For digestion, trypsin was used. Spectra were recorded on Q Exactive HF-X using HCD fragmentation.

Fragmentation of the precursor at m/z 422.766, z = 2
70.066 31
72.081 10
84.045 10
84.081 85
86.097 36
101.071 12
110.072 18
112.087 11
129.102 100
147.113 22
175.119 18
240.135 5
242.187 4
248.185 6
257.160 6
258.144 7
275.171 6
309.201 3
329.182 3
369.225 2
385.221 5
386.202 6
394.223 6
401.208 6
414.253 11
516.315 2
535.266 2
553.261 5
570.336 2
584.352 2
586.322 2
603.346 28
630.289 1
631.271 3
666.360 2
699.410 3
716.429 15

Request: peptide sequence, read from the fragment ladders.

The neutral mass calculated from the precursor m/z 422.766 and charge 2+ is 843.517 Da.

y ladder, starting at 19.018 for water plus a proton, read from the C-terminus:
y1 147.113: +128.095 = K
y2 275.171: +128.058 = Q
y4 516.315: +241.144 = a mass that would fit L/I + Q
y5 603.346: +87.031 = S
y6 716.429: +113.083 = L/I
The gap from the last y ion to the whole peptide (MH+) is 128.10, which corresponds to K

Sequence with mass gaps: KLS[241.144 Da]QK. Read L as L or I.

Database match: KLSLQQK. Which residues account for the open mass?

Gap 241.144 -> LQ (241.143)
Total: 843.518 Da calculated, 843.517 Da from the precursor.

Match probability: 0.99
Labelled peaks: y1-H2O 129.102; immonium K-NH3 84.081; immonium L/I 86.097; y5 603.346; y1 147.113; y6 716.429; immonium Q 101.071; parent-NH3++ 414.253; immonium Q-NH3 84.045; y2-NH3 258.144; y2-H2O 257.160; y2 275.171; y3-NH3 386.202; y3-H2O 385.221; b2 242.187; internal SLQ 329.182; y6-NH3 699.410; y5-NH3 586.322; y4 516.315